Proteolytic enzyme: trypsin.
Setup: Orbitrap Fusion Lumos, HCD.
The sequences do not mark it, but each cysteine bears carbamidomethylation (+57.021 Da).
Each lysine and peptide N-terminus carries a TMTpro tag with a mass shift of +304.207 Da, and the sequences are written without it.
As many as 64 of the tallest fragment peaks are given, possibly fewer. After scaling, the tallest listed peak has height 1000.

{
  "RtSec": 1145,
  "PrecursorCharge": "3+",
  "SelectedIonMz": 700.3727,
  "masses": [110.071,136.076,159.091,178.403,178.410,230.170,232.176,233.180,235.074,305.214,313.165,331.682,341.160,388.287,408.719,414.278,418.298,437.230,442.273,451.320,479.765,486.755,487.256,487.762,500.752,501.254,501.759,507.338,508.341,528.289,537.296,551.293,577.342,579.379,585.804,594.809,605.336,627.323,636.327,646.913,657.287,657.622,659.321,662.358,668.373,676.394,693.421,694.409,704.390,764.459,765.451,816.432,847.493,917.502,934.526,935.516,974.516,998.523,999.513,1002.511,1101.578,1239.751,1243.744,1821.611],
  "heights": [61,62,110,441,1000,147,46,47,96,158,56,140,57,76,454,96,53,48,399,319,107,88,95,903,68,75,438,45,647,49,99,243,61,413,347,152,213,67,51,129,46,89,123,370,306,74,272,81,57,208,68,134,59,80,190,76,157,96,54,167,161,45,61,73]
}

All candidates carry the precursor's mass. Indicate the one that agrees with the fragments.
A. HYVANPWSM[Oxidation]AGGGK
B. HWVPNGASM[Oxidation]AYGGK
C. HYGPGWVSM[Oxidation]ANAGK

The peptide is HYGPGWVSM[Oxidation]ANAGK (C).

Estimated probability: 99%
Marked peaks: 451.320 y1; 508.341 y2; 579.379 y3; 693.421 y4; 764.459 y5; 998.523 y7; 442.273 b1; 605.336 b2; 662.358 b3; 331.682 b3(2+); 816.432 b5; 408.719 b5(2+); 1002.511 b6; 501.759 b6(2+); 1101.578 b7; 551.293 b7(2+); 594.809 b8(2+); 676.394 y4-17; 847.493 y6-64; 934.526 y7-64; 585.804 b8-18(2+); 659.321 b9-18(2+); 414.278 a1; 577.342 a2; 974.516 a6; 235.074 internal-SM[Oxidation]; 341.160 internal-PGW; 110.071 imm(H); 136.076 imm(Y); 159.091 imm(W); 305.214 tag ion